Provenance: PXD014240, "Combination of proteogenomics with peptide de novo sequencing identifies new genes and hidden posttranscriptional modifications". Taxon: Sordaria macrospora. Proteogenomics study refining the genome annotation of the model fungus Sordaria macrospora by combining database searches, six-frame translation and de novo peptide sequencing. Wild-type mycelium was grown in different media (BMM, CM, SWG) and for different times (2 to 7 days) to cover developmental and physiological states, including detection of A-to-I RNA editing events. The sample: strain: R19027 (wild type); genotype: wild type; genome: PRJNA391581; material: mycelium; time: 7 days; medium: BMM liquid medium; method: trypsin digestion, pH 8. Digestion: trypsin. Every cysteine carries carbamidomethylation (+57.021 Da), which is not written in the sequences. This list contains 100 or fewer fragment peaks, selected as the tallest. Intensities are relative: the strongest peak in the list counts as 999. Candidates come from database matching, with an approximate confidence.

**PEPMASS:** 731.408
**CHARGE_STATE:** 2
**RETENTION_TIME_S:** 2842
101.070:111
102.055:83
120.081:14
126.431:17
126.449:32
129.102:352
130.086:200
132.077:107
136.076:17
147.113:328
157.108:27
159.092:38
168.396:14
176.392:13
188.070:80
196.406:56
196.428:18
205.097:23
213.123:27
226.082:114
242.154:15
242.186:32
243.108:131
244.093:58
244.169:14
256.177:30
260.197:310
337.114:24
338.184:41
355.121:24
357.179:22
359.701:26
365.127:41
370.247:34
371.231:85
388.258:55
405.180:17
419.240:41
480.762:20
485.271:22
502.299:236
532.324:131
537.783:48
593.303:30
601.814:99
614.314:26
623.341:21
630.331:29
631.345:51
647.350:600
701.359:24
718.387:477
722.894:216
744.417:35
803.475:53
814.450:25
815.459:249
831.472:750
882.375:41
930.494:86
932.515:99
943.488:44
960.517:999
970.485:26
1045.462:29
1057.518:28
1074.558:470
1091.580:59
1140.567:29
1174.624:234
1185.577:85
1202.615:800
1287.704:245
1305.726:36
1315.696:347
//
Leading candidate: RVYLDALENQLK
Estimated confidence: 99%
Modifications: none
Elemental formula: C65H108N18O20
Bonds covered: 10 of 11
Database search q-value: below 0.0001
From protein: PX domain-containing protein (SMACR_04449, A0A8S8ZUJ2)
Protein positions: 339-350
Annotation: 147.113 y1, 260.197 y2, 388.258 y3, 502.299 y4, 631.345 y5, 744.417 y6, 815.459 y7, 930.494 y8, 256.177 b2, 419.240 b3, 532.324 b4, 647.350 b5, 718.387 b6, 359.701 b6^2+, 831.472 b7, 960.517 b8, 480.762 b8^2+, 1074.558 b9, 537.783 b9^2+, 1202.615 b10, 601.814 b10^2+, 1315.696 b11, 129.102 y1-H2O, 130.086 y1-NH3, 242.186 y2-H2O, 370.247 y3-H2O, 371.231 y3-NH3, 485.271 y4-NH3, 614.314 y5-NH3, 1287.704 y11-H2O, 630.331 b5-NH3, 701.359 b6-NH3, 814.450 b7-NH3, 943.488 b8-NH3, 1057.518 b9-NH3, 1185.577 b10-NH3, 593.303 b10-NH3^2+, 803.475 a7, 932.515 a8, 1174.624 a10, 722.894 precursor-NH3^2+, 226.082 int(EN-H2O), 243.108 int(NQ), 244.093 int(EN), 357.179 int(LEN), 101.070 immonium Q, 102.055 immonium E, 136.076 immonium Y